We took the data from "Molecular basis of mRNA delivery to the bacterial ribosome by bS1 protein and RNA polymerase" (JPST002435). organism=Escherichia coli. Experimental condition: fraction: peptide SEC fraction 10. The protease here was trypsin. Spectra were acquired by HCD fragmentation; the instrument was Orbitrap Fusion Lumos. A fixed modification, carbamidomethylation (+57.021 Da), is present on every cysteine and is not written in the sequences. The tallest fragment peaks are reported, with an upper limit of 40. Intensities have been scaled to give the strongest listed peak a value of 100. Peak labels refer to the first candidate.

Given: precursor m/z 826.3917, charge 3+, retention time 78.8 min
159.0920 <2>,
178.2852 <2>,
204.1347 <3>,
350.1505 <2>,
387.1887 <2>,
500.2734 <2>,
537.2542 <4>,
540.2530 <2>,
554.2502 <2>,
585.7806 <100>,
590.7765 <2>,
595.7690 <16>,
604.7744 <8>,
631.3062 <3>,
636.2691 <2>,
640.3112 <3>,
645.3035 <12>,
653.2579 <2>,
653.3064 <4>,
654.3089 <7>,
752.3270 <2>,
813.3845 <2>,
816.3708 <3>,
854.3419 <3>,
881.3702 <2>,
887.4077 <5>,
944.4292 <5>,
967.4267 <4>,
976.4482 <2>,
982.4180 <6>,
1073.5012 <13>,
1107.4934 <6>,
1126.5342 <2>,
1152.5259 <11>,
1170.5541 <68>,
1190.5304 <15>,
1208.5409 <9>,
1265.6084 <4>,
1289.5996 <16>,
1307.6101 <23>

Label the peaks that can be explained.
y2 +GK 204.13
y7 813.38
y8 +Y 976.45
y9 +P 1073.50
y9++ 537.25
y10 +P 1170.55
y10++ 585.78
b5 653.31
b6 +Y 816.37
b7 +A 887.41
b8 +G 944.43
b9 +Y 1107.49
b9++ 554.25
b10 +T 1208.54
b10++ 604.77
b11 +V 1307.61
b11++ 654.31
b10-H2O 1190.53
b10-H2O++ 595.77
b11-H2O 1289.60
b11-H2O++ 645.30
int. PPYYD 636.27
imm(W) 159.09

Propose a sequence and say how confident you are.
WESHIYAGYTVPPYYDSMIGK (confidence 0.99)

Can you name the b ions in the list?
b5, b6, b7, b8, b9, b10 and b11.

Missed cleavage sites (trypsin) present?
It has none.

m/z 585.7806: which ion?
Ion: y10++. m/z: 585.7806. Corresponds to the last 10 residues (PPYYDSMIGK), charge 2+.

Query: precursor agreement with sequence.
Calculation gives m/z 826.3876, hence an error of +5.0 ppm.